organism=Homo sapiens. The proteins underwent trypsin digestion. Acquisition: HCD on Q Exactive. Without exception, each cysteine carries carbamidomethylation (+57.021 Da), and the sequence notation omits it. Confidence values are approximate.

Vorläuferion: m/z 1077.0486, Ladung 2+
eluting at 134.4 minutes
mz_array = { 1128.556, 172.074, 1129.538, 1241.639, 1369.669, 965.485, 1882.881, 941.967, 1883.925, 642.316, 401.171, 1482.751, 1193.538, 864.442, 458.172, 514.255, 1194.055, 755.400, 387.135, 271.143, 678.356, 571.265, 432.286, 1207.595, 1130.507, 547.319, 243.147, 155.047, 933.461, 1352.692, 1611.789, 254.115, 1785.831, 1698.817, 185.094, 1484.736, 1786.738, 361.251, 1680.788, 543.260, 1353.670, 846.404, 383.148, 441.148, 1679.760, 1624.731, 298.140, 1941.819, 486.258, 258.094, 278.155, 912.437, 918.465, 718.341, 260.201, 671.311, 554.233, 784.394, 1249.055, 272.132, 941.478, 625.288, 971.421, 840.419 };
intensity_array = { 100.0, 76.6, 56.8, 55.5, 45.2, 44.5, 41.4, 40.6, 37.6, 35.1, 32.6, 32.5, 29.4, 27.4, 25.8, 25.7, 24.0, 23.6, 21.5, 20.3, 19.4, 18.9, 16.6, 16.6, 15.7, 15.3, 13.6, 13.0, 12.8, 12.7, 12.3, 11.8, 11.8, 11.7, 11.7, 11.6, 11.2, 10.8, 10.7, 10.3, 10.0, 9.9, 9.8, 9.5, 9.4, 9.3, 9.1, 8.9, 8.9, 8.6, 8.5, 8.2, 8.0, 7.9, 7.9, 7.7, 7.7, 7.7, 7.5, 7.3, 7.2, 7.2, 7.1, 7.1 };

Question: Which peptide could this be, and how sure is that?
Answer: GNVPSSELQIYTWMDATLK (prob. 99%)

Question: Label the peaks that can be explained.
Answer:
  155.047 b2-NH3
  172.074 b2
  185.094 int PS
  243.147 a3
  254.115 b3-NH3
  260.201 y2
  271.143 b3
  361.251 y3
  401.171 int PSSE
  432.286 y4
  514.255 int PSSEL
  547.319 y5
  642.316 int PSSELQ
  671.311 b7
  678.356 y6
  784.394 b8
  846.404 y7-H2O
  864.442 y7
  912.437 b9
  933.461 y16-NH3 2+
  941.967 y16 2+
  965.485 y8
  1128.556 y9
  1241.639 y10
  1352.692 y11-NH3
  1369.669 y11
  1482.751 y12
  1611.789 y13
  1698.817 y14

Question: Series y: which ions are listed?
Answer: y2, y3, y4, y5, y6, y7, y8, y9, y10, y11, y12, y13, y14 and y16.

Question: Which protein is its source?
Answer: Histone deacetylase complex subunit SAP18 (SAP18, O00422), residues 49 to 67.

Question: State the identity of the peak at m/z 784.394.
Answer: The m/z 784.394 peak is b8, meaning the first 8 residues (GNVPSSEL), charge 1+.